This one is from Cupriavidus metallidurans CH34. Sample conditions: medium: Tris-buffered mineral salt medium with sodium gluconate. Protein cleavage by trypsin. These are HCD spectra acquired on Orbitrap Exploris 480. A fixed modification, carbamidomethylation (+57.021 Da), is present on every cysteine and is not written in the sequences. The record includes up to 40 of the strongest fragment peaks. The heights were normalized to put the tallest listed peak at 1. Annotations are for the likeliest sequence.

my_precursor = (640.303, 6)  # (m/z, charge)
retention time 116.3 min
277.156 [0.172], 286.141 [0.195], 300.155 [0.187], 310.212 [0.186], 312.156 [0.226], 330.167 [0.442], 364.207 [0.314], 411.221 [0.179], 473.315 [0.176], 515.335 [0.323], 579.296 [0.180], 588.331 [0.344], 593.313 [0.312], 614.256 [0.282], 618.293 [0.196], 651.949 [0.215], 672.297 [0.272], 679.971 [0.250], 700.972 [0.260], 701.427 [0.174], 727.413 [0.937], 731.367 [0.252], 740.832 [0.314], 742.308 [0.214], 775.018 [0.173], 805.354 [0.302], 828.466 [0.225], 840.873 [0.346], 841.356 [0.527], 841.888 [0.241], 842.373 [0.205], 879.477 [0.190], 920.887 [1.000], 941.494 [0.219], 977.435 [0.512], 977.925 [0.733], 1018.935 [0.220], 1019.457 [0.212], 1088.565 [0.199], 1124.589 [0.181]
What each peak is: y10^2 (672.297), y11^2 (740.832), y12^2 (805.354), y13^2 (840.873), y14^2 (920.887), y14^3 (614.256), y15^2 (977.435), y15^3 (651.949), y16^3 (700.972), b3 (330.167), b3-H2O (312.156), int VGE (286.141), int EAV (300.155)
ID: DITLDQGKPLAEAVGEVM[Oxidation]ICAEHAEWHAEECRR
Posterior probability: 90%
Other possibilities: -
Mods: oxidation on M18
Theoretical neutral mass: 3835.7716 Da
Intensity explained: 38%
Cleavages seen: 8 of 32
From protein: Succinate-semialdehyde dehydrogenase (gabD, Q1LG97)
Residues: 87-119
Species: Cupriavidus metallidurans